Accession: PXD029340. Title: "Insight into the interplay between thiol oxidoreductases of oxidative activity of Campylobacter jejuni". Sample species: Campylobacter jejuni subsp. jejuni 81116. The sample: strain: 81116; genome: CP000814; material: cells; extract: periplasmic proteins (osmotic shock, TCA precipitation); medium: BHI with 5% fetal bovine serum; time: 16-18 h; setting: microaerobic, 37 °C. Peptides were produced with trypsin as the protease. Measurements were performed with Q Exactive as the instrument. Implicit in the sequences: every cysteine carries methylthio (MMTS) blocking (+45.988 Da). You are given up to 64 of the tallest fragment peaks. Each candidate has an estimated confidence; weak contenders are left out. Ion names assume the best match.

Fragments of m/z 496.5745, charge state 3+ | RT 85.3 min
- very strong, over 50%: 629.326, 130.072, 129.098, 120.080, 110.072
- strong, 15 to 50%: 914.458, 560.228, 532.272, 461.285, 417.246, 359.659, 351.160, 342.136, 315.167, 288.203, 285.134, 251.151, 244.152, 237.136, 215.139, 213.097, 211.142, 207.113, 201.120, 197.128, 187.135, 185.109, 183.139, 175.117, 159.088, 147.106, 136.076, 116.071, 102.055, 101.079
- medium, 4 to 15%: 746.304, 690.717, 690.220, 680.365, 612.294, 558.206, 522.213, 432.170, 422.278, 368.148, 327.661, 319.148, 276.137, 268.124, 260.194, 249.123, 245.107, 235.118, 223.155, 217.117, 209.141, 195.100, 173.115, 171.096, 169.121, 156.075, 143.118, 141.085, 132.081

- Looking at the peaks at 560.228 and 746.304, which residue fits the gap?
  The peaks are 186.076 apart, matching tryptophan (W) with residue mass 186.079.

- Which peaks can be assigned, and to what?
  y1 +R 175.12
y2 +I 288.20
y3 +E 417.25
y4 +D 532.27
y5 +P 629.33
y5++ 315.17
b2 +FH 285.13
b3 +M(ox) 432.17
b4 +Q 560.23
b5 +W 746.30
y5-NH3 612.29
imm E 102.06
imm H 110.07
imm F 120.08

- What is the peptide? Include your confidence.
  FHM(ox)QWLPDEIR (almost certain, 99%)

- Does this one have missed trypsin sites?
  None.

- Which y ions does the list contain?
  y1, y2, y3, y4 and y5.

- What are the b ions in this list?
  b2, b3, b4 and b5.

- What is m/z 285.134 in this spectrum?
  m/z 285.134 is due to b2, that is, the first 2 residues (FH), charge 1+.